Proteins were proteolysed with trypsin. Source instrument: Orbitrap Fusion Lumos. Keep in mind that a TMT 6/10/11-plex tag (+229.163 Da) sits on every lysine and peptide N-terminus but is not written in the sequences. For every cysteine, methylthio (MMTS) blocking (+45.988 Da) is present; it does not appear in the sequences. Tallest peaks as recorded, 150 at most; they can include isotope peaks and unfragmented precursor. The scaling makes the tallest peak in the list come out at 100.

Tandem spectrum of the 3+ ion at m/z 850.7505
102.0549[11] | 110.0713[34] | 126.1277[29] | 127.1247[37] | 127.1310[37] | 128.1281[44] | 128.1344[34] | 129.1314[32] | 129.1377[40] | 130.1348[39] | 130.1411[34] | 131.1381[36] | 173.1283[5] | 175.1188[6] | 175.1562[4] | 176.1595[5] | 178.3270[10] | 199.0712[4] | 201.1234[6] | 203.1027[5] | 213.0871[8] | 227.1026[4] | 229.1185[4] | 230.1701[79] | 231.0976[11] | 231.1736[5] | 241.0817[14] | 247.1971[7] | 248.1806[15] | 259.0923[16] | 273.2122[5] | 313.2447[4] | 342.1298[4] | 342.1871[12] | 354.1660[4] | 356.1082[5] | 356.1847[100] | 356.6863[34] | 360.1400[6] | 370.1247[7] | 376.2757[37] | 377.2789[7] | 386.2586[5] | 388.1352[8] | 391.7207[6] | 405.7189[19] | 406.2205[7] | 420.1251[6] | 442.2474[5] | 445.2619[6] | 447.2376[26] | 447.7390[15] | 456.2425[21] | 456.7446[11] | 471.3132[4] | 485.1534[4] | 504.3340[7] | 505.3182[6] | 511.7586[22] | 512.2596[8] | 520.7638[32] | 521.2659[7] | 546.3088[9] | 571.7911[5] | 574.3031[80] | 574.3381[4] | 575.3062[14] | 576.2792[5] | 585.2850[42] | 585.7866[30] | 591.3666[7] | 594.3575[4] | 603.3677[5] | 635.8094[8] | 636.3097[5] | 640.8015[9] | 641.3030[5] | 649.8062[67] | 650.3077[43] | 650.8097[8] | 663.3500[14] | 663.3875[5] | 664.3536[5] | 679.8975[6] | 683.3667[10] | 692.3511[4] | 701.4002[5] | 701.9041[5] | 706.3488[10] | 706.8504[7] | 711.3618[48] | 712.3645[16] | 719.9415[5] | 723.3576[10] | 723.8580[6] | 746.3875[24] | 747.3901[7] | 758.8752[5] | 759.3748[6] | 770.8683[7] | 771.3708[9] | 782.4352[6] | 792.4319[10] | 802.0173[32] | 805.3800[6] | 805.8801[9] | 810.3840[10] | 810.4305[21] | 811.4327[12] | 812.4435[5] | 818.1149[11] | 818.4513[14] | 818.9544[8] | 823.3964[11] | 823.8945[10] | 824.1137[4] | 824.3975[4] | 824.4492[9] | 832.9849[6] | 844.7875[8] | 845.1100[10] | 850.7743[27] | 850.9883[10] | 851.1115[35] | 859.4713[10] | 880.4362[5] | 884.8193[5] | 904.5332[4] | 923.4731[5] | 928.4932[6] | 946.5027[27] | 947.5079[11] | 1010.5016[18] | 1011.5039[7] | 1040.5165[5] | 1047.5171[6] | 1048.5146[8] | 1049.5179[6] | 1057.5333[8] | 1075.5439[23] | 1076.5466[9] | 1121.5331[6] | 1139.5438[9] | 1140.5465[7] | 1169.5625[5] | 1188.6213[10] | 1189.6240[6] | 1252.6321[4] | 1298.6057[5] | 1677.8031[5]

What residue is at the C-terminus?
D (aspartate).

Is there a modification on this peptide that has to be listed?
Yes (oxidation on M15).

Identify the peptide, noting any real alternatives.
ASGEHVTEEEIESLM(+15.99)KDGD
How sure: 99%

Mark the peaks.
| m/z | ion |
|---|---|
| 102.0549 | immonium E |
| 110.0713 | immonium H |
| 126.1277 | reporter |
| 127.1247 | reporter |
| 127.1310 | reporter |
| 128.1281 | reporter |
| 128.1344 | reporter |
| 129.1314 | reporter |
| 129.1377 | reporter |
| 130.1348 | reporter |
| 130.1411 | reporter |
| 131.1381 | reporter |
| 173.1283 | int(VT-CO) |
| 201.1234 | int(VT) |
| 203.1027 | int(TE-CO) |
| 213.0871 | int(TE-H2O) |
| 230.1701 | intact tag |
| 231.0976 | int(TE) |
| 231.1736 | intact tag isotope |
| 241.0817 | int(EE-H2O) |
| 259.0923 | int(EE) |
| 273.2122 | a1 |
| 342.1298 | int(TEE-H2O) |
| 356.1847 | b5++ |
| 356.6863 | b5++ isotope |
| 360.1400 | int(TEE) |
| 370.1247 | int(EEE-H2O) |
| 388.1352 | int(EEE) |
| 405.7189 | b6++ |
| 406.2205 | b6++ isotope |
| 445.2619 | b3 |
| 447.2376 | b7-H2O++ |
| 447.7390 | b7-H2O++ isotope |
| 456.2425 | b7++ |
| 456.7446 | b7++ isotope |
| 511.7586 | b8-H2O++ |
| 512.2596 | b8-H2O++ isotope |
| 520.7638 | b8++ |
| 521.2659 | b8++ isotope |
| 546.3088 | a4 |
| 574.3031 | b4 |
| 575.3062 | b4 isotope |
| 576.2792 | b9-H2O++ |
| 585.2850 | b9++ |
| 585.7866 | b9++ isotope |
| 640.8015 | b10-H2O++ |
| 641.3030 | b10-H2O++ isotope |
| 649.8062 | b10++ |
| 650.3077 | b10++ isotope |
| 650.8097 | b10++ 2nd isotope |
| 663.3500 | y4 |
| 664.3536 | y4 isotope |
| 683.3667 | a5 |
| 706.3488 | b11++ |
| 706.8504 | b11++ isotope |
| 711.3618 | b5 |
| 712.3645 | b5 isotope |
| 746.3875 | y5-CH4SO |
| 747.3901 | y5-CH4SO isotope |
| 770.8683 | b12++ |
| 771.3708 | b12++ isotope |
| 782.4352 | a6 |
| 805.3800 | b13-H2O++ |
| 805.8801 | b13-H2O++ isotope |
| 810.3840 | y5 |
| 810.4305 | b6 |
| 811.4327 | b6 isotope |
| 812.4435 | b6 2nd isotope |
| 859.4713 | y6-CH4SO |
| 923.4731 | y6 |
| 946.5027 | y7-CH4SO |
| 947.5079 | y7-CH4SO isotope |
| 1010.5016 | y7 |
| 1011.5039 | y7 isotope |
| 1040.5165 | b8 |
| 1075.5439 | y8-CH4SO |
| 1076.5466 | y8-CH4SO isotope |
| 1121.5331 | y8-H2O |
| 1139.5438 | y8 |
| 1140.5465 | y8 isotope |
| 1169.5625 | b9 |
| 1252.6321 | y9 |
| 1298.6057 | b10 |

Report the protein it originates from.
Troponin C, skeletal muscle (Tnnc2, P20801), residues 122 to 140.

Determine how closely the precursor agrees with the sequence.
Expected m/z 850.7476; deviation +3.4 ppm.